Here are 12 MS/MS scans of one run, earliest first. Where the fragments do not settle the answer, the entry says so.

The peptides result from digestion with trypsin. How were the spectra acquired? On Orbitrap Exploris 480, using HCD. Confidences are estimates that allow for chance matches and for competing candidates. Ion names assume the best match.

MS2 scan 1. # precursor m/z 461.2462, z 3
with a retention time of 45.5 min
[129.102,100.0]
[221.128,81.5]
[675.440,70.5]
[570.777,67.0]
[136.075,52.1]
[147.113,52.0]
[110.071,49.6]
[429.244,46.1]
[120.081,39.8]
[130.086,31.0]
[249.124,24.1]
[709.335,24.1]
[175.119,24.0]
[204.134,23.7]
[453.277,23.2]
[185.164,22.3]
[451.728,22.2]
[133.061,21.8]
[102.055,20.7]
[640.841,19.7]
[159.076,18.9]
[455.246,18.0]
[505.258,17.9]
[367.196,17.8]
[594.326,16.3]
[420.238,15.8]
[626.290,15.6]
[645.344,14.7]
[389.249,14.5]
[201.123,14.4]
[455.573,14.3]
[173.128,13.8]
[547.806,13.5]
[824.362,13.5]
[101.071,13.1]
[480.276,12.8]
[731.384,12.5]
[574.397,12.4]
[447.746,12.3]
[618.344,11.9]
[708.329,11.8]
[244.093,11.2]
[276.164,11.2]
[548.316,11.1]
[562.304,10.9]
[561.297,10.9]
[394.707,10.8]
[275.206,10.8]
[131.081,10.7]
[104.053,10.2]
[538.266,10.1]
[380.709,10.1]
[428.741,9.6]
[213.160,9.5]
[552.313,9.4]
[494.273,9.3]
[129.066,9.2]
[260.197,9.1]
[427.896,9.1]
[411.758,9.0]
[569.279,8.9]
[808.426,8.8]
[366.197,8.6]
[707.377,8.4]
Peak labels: 147.113 y1 +K | 204.134 y2 +G | 367.196 y3 +Y | 480.276 y4 +L | 594.326 y5 +N | 731.384 y6 +H | 366.197 y6++ | 547.806 y9++ +HLI | 640.841 y11++ +GE | 159.076 b2 +TG | 538.266 b5 +EHL | 394.707 b7++ +IH | 451.728 b8++ +N | 129.102 y1-H2O | 130.086 y1-NH3 | 131.081 a2 | 455.246 precursor-H2O+++ | 455.573 precursor-NH3+++ | 102.055 imm E | 110.071 imm H | 136.075 imm Y
Rank 1: TGEHLIHNLYGK (99%)
Precursor mass error: +1.3 ppm
Stretches of unproven order: H4-L5

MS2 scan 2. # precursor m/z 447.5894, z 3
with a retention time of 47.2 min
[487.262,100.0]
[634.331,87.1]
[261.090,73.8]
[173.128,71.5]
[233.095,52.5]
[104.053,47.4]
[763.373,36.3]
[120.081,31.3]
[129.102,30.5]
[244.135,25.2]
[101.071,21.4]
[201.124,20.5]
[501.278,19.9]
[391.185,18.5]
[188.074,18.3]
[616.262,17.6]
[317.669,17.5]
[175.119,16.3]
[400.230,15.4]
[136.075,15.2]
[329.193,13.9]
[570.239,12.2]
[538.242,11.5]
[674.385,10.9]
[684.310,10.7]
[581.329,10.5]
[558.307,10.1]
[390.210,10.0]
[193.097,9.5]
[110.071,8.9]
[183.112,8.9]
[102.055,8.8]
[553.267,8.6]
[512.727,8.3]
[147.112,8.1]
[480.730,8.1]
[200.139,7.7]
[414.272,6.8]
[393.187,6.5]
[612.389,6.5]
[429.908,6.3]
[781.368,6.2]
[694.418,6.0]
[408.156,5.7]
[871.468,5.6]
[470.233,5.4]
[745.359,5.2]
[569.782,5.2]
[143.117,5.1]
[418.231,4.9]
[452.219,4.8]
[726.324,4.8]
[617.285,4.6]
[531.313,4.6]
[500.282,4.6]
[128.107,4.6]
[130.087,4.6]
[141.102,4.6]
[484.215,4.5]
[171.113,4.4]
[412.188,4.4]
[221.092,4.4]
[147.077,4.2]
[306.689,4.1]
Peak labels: 175.119 y1 +R | 329.193 y3 +GP | 400.230 y4 +A | 501.278 y5 +T | 871.468 y8 +EIQ | 500.282 y9++ +K | 581.329 b5-H2O | 694.418 b6-H2O | 102.055 a1 | 201.124 a2 | 101.071 imm Q
Rank 1: EVIKEIQTAGPR (90%)
Precursor mass error: +0.3 ppm
Stretches of unproven order: E1-I3, E5-Q7, G10-P11
Probably mixed in: MEFPTNR [z=2] - 261.090 b2 | 390.210 y3 | 408.156 b3 | 487.262 y4 | 634.331 y5 | 763.373 y6

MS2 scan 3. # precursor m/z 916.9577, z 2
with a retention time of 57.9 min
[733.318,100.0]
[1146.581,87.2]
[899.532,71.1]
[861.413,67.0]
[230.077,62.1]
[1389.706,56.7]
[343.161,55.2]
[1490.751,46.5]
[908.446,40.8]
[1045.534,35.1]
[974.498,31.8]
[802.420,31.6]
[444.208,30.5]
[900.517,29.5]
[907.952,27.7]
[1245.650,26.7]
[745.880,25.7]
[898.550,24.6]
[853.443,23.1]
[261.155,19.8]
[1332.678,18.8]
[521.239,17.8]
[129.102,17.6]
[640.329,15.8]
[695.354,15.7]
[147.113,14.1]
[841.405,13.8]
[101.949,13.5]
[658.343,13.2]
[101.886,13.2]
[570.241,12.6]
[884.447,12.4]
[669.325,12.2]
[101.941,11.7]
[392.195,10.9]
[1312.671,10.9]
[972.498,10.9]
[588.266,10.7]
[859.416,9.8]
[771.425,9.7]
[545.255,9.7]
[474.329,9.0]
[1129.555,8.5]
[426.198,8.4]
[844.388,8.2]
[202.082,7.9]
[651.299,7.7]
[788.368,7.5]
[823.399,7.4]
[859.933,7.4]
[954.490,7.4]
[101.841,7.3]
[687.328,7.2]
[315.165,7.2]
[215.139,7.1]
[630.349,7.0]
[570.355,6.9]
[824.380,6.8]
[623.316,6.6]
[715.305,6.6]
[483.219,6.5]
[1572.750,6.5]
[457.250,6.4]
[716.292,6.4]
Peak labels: 147.113 y1 +K | 261.155 y2 +N | 392.195 y3 +M | 521.239 y4 +E | 733.318 y6 +PD | 861.413 y7 +K | 974.498 y8 +I | 1045.534 y9 +A | 1146.581 y10 +T | 1245.650 y11 +V | 1332.678 y12 +S | 1389.706 y13 +G | 695.354 y13++ | 1490.751 y14 +T | 745.880 y14++ | 802.420 y15++ +L | 859.933 y16++ +D | 230.077 b2 +ND | 343.161 b3 +L | 444.208 b4 +T | 588.266 b6 +GS | 687.328 b7 +V | 859.416 b9 +TA | 972.498 b10 +I | 1312.671 b13 +KPD | 1572.750 b15 +EM | 129.102 y1-H2O | 715.305 y6-H2O | 716.292 y6-NH3 | 844.388 y7-NH3 | 1129.555 y10-NH3 | 426.198 b4-H2O | 483.219 b5-H2O | 669.325 b7-H2O | 841.405 b9-H2O | 954.490 b10-H2O | 202.082 a2 | 315.165 a3 | 907.952 precursor-H2O++ | 908.446 precursor-NH3++ | 215.139 internal LT
Rank 1: NDLTGSVTAIKPDEMNK (99%)
Precursor mass error: +1.2 ppm
Stretches of unproven order: P12-D13

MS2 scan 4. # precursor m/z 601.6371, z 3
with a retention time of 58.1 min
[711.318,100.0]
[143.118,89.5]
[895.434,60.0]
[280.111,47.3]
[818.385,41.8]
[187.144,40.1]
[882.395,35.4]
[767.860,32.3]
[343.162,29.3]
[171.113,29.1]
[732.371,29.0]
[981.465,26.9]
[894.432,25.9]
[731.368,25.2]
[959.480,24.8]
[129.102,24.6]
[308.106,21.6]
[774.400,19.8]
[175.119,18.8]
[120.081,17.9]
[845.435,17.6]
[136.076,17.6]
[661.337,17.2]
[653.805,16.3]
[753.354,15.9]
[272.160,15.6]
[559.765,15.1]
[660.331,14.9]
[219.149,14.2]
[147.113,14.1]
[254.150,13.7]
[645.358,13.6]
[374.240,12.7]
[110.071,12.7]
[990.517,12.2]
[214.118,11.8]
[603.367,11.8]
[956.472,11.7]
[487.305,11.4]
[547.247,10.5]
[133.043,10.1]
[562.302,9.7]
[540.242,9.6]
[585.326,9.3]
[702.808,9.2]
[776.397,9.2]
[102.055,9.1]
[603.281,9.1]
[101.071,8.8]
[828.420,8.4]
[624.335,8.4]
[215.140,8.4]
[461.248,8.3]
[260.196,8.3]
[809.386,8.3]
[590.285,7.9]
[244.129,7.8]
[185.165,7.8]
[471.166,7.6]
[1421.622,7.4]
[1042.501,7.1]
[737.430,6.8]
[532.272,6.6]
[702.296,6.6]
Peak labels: 147.113 y1 +K | 562.302 y5 | 776.397 y7 +DV | 129.102 y1-H2O | 624.335 b6-NH3 | 101.071 imm Q | 102.055 imm E
Rank 1: ANDIKVEQEDVVNMAK (60%) / other (40%)
Probably mixed in: SGVNAELDELR [z=2] - 175.119 y1 | 244.129 b3 | 532.272 y4 | 645.358 y5 | 774.400 y6 | 845.435 y7 | 959.480 y8

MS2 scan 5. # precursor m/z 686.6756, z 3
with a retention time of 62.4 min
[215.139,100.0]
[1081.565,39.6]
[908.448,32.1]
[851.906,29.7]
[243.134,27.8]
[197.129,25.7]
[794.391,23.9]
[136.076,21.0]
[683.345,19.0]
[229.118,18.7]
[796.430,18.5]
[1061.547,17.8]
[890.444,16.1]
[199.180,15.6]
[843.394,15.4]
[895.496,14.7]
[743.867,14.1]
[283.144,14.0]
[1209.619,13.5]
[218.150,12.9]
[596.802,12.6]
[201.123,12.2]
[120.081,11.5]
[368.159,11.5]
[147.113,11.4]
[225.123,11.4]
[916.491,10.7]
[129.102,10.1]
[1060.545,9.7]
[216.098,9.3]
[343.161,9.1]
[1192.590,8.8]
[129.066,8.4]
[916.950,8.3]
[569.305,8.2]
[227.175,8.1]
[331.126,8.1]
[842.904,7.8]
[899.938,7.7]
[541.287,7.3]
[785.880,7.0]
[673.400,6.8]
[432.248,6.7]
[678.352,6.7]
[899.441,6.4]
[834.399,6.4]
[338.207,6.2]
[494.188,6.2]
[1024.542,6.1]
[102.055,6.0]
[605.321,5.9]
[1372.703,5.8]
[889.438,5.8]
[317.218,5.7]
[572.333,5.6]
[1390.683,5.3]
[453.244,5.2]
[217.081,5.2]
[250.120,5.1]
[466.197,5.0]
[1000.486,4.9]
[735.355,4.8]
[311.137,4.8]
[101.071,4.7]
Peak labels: 147.113 y1 +K | 218.150 y2 +A | 317.218 y3 +V | 432.248 y4 +D | 569.305 y5 +H | 683.345 y6 +N | 796.430 y7 +I | 895.496 y8 +V | 1024.542 y9 +E | 1081.565 y10 +G | 541.287 y10++ | 1209.619 y11 +Q | 743.867 y13++ +NY | 794.391 y14++ +T | 851.906 y15++ +D | 908.448 y16++ +L | 243.134 b2 +EI | 129.102 y1-H2O | 201.123 y2-NH3 | 1192.590 y11-NH3 | 596.802 y11-NH3++ | 735.355 y13-NH3++ | 785.880 y14-NH3++ | 842.904 y15-H2O++ | 843.394 y15-NH3++ | 899.441 y16-H2O++ | 899.938 y16-NH3++ | 225.123 b2-H2O | 338.207 b3-H2O | 102.055 a1 | 215.139 a2 | 199.180 internal IL-CO | 216.098 internal TN | 217.081 internal DT | 227.175 internal IL | 229.118 internal LD | 331.126 internal DTN | 494.188 internal DTNY | 101.071 imm Q | 136.076 imm Y
Rank 1: EILDTNYQGEVINHDVAK (99%)
Precursor mass error: -0.8 ppm
Stretches of unproven order: E1-I2, N6-Y7

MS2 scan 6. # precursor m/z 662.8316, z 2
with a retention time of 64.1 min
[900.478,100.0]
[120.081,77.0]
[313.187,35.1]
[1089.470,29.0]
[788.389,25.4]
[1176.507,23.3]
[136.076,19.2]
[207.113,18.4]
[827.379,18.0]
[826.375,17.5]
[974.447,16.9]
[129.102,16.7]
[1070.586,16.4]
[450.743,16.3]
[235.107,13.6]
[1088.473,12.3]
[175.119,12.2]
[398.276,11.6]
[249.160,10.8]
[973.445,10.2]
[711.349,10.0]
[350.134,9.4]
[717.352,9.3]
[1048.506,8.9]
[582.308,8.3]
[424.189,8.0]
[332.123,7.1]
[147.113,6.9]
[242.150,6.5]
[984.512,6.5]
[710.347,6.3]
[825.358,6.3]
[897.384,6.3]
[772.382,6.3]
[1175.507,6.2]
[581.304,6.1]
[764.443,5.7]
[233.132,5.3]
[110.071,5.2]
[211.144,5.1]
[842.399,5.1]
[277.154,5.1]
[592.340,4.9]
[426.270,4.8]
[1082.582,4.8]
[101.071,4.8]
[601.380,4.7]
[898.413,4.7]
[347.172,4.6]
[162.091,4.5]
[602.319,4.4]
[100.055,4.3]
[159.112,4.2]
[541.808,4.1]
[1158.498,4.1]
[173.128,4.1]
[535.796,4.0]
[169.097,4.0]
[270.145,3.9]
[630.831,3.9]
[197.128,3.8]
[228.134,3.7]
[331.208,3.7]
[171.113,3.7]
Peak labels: 175.119 y1 +R | 602.319 y5 | 717.352 y6 +D | 788.389 y7 +A | 1048.506 y9 +M(ox)I | 277.154 b2 +LY | 424.189 b3 +M(ox) | 984.512 y9-CH4SO | 249.160 a2 | 630.831 precursor-CH4SO++ | 136.076 imm Y
Rank 1: LYM(ox)IADNDVVR (90%)
Precursor mass error: -0.5 ppm
Stretches of unproven order: L1-Y2, N7-V10
Probably mixed in: FSDFDESYGVR [z=2] - 235.107 b2 | 331.208 y3 | 350.134 b3 | 581.304 y5 | 710.347 y6

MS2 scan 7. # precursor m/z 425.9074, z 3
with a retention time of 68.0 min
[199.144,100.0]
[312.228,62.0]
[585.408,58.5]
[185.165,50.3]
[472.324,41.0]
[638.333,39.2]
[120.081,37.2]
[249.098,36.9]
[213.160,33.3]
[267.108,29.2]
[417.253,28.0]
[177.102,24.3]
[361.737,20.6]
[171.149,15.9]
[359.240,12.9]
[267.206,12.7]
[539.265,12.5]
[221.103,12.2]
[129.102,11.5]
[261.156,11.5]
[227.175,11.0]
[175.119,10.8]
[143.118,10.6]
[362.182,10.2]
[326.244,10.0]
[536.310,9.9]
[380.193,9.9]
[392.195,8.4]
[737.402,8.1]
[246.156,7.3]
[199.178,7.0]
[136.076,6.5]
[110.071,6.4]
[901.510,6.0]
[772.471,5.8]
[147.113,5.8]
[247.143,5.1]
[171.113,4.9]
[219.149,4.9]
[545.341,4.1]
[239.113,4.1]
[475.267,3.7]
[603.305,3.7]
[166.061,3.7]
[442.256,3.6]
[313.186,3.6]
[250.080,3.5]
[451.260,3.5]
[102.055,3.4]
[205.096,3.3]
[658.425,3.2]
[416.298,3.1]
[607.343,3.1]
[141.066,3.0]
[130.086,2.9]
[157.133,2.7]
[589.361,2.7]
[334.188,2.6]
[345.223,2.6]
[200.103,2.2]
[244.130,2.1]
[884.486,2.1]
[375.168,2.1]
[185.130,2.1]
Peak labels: 175.119 y1 +R | 416.298 y3 +LK | 545.341 y4 +E | 658.425 y5 +L | 772.471 y6 +N | 901.510 y7 +E | 451.260 y7++ | 536.310 y9++ +GL | 205.096 b2 +GF | 884.486 y7-NH3 | 442.256 y7-H2O++ | 177.102 a2 | 102.055 imm E | 120.081 imm F
Rank 1: GFGLENLELKR (90%)
Precursor mass error: +1.6 ppm
Stretches of unproven order: G1-F2, G3-L4, L9-K10
Probably mixed in: LVVFMNK [z=2] - 147.113 y1 | 213.160 b2 | 261.156 y2 | 312.228 b3 | 392.195 y3 | 539.265 y4 | 638.333 y5 | 737.402 y6

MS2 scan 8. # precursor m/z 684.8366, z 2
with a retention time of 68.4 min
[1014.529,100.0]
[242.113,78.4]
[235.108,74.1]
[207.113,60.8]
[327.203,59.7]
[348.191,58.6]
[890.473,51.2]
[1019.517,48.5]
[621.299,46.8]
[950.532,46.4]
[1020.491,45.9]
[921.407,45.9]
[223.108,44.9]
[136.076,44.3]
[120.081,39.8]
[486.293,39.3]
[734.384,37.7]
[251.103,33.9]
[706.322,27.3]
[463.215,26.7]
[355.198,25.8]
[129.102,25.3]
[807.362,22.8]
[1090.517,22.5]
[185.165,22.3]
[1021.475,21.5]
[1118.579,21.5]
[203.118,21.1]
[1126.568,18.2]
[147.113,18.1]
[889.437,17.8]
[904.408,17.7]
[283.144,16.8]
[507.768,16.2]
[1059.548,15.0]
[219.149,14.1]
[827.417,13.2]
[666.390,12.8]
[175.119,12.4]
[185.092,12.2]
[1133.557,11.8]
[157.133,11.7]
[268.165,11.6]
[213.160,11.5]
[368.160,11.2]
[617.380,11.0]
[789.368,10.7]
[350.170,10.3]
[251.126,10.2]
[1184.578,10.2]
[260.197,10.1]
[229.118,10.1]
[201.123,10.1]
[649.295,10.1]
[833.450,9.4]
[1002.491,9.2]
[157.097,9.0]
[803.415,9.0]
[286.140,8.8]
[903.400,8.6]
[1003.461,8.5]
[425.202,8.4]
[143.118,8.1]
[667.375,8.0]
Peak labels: 175.119 y1 +R | 621.299 y5 | 734.384 y6 +L | 833.450 y7 +V | 890.473 y8 +G | 1019.517 y9 +E | 1118.579 y10 +V | 251.103 b2 +SY | 350.170 b3 +V | 1002.491 y9-NH3 | 223.108 a2 | 286.140 internal VEG | 136.076 imm Y
Rank 1: SYVEGVLPYGER (90%)
Precursor mass error: -9.8 ppm
Stretches of unproven order: S1-Y2, P8-E11

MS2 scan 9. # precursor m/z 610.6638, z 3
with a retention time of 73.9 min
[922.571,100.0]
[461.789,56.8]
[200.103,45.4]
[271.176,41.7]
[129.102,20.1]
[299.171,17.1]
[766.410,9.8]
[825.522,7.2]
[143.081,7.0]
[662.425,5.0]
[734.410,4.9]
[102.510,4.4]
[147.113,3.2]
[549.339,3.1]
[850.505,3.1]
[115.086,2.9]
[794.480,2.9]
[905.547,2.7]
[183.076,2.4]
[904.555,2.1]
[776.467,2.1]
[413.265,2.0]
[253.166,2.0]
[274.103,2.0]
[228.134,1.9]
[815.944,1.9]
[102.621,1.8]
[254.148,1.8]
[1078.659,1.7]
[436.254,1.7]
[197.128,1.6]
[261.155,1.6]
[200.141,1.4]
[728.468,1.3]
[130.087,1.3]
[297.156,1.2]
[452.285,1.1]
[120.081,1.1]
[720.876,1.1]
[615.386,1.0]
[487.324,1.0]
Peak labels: 147.113 y1 +K | 766.410 y14++ | 815.944 y15++ +V | 200.103 b2 +AQ | 299.171 b3 +V | 129.102 y1-H2O | 130.087 y1-NH3 | 734.410 y14-CH4SO++ | 183.076 b2-NH3 | 271.176 a3 | 254.148 internal VPG | 120.081 imm F
Rank 1: AQVPGFRPGM(ox)VPMSLVK (45%) / AQVPGFRPGMVPM(ox)SLVK (15%) / other (40%)
Too few site-determining ions to place the modification firmly.
Probably mixed in: AAGVPPLQLINK [z=2] - 143.081 b2 | 261.155 y2 | 487.324 y4 | 615.386 y5 | 728.468 y6 | 825.522 y7 | 922.571 y8 | 1078.659 y10

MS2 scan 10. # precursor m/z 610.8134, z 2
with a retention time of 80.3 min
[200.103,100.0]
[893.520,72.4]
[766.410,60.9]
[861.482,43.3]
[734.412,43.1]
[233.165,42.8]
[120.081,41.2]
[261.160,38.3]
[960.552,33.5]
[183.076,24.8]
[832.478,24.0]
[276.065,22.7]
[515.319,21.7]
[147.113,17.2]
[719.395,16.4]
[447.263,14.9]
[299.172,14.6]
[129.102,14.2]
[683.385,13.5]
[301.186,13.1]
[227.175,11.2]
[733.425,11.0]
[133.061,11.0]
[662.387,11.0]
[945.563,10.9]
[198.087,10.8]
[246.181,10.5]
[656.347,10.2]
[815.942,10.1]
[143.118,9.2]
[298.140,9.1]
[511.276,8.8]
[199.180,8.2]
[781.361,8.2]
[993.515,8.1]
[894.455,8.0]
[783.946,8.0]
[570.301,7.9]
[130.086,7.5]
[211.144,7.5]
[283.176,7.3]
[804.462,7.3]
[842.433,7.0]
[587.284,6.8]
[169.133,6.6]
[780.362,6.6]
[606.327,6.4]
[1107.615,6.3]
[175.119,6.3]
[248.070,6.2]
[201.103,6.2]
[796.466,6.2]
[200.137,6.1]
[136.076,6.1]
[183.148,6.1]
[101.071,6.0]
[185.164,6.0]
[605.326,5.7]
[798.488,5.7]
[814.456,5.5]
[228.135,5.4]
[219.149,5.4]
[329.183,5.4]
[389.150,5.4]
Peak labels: 147.113 y1 +K | 246.181 y2 +V | 719.395 y7 | 832.478 y8 +I | 945.563 y9 +I | 276.065 b2 +DC(cam) | 389.150 b3 +I | 129.102 y1-H2O | 130.086 y1-NH3 | 248.070 a2
Rank 1: DC(cam)IISDIASVK (90%)
Precursor mass error: +0.3 ppm
Stretches of unproven order: D1-C2, S5-S9
Probably mixed in: IFVGAAFPATVK [z=2] - 261.160 b2 | 515.319 y5 | 662.387 y6 | 733.425 y7 | 804.462 y8 | 861.482 y9 | 960.552 y10 | 1107.615 y11

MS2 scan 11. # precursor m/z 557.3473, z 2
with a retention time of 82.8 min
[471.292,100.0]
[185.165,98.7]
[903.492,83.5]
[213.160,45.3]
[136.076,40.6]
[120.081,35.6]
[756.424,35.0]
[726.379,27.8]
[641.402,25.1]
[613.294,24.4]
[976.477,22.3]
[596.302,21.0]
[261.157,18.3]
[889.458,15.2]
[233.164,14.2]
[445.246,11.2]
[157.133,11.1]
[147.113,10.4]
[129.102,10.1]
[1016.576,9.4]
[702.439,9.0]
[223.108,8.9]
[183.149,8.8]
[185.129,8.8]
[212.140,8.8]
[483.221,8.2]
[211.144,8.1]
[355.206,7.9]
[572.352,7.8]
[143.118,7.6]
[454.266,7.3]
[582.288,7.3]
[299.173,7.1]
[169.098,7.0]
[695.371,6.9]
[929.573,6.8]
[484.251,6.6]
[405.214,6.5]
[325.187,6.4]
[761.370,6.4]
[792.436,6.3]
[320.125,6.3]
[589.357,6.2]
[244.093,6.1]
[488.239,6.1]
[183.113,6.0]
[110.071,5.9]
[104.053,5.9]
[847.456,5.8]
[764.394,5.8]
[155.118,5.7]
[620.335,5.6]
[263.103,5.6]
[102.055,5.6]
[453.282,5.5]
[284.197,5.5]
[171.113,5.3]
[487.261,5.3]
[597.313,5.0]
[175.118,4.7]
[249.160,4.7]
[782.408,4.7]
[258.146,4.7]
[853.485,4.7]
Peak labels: 147.113 y1 +K | 589.357 y5 | 702.439 y6 +L | 929.573 y8 +NL | 185.129 b2 +LA | 299.173 b3 +N | 129.102 y1-H2O | 157.133 a2 | 102.055 imm E
Rank 1: LANLLLSEIK (90%)
Precursor mass error: -0.4 ppm
Stretches of unproven order: L1-A2, L6-I9
Probably mixed in: VLFDGIPLNK [z=2] - 213.160 b2 | 261.157 y2 | 471.292 y4 | 641.402 y6 | 756.424 y7 | 903.492 y8 | 1016.576 y9

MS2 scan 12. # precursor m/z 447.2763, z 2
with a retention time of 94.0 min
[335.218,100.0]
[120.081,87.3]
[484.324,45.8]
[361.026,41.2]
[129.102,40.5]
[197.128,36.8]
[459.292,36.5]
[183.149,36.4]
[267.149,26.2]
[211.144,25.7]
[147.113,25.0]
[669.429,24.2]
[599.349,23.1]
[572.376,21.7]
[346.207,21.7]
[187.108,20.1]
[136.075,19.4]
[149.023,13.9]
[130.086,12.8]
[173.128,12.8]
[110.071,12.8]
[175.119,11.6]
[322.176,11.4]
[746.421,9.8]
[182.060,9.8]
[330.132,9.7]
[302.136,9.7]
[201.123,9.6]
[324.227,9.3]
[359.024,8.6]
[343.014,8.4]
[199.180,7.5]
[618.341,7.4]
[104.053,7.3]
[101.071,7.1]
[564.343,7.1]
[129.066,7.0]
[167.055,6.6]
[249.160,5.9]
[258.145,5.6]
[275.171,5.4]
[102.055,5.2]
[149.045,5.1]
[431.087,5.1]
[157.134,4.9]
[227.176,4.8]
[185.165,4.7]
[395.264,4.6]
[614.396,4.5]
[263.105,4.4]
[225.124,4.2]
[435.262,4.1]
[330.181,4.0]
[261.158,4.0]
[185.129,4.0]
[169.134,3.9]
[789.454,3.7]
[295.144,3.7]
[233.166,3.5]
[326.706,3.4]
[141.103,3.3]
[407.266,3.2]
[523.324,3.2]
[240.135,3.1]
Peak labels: 147.113 y1 +K | 275.171 y2 +Q | 346.207 y3 +A | 459.292 y4 +L | 572.376 y5 +L | 669.429 y6 +P | 335.218 y6++ | 225.124 b2 +(pyro)-QI | 322.176 b3 +P | 435.262 b4 +L | 129.102 y1-H2O | 130.086 y1-NH3 | 258.145 y2-NH3 | 326.706 y6-NH3++ | 197.128 a2 | 407.266 a4 | 324.227 internal IPL | 395.264 internal PLLA | 523.324 internal PLLAQ | 101.071 imm Q
Rank 1: (pyro)-QIPLLAQK (99%)
Precursor mass error: -0.2 ppm
Stretches of unproven order: Q1-I2